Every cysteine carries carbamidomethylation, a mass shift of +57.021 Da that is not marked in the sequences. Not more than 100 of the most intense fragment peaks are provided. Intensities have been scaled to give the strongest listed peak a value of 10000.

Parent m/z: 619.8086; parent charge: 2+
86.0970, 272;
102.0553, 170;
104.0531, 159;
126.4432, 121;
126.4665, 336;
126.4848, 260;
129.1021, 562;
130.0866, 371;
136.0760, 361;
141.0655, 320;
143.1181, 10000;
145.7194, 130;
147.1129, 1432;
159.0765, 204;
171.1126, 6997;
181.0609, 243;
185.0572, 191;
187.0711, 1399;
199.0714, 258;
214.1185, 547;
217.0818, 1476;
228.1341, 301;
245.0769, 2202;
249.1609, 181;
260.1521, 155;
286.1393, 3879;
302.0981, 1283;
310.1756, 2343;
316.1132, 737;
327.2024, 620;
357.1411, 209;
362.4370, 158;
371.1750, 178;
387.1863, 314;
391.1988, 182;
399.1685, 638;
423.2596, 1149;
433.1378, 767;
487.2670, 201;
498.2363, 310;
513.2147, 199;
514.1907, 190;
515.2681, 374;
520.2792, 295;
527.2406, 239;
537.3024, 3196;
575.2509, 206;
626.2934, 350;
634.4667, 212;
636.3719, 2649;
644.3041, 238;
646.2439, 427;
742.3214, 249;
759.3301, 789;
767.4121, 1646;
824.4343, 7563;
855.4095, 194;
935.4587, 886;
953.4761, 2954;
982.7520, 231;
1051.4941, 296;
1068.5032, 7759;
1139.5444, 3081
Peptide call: VADEGMVNLYK
Conf.: firm, 99%
Mods: none | Calculated mass: 1237.6013 Da | Precursor error: +1.1 ppm | Intensity explained: 89% | Protein: Dehydrogenase FUB6 (SMACR_08726, A0A8S8ZAX0) | Protein positions: 326-336 | Species: Sordaria macrospora
Ion assignments:
143.1181	a2
1068.5032	y9
824.4343	y7
171.1126	b2
286.1393	b3
537.3024	y4
1139.5444	y10
953.4761	y8
636.3719	y5
310.1756	y2
245.0769	int DE
767.4121	y6
217.0818	int DE-CO
147.1129	y1
187.0711	int AD
302.0981	int DEG
423.2596	y3
935.4587	y8-H2O
433.1378	int DEGM
316.1132	int ADE
327.2024	int VNL
129.1021	y1-H2O
214.1185	int VN
130.0866	y1-NH3
136.0760	imm. Y
228.1341	int NL
520.2792	y4-NH3
86.0970	imm. L/I
159.0765	int AD-CO
391.1988	int NLY
102.0553	imm. E
104.0531	imm. M

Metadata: Organism(s): Sordaria macrospora. The proteins had been digested by trypsin.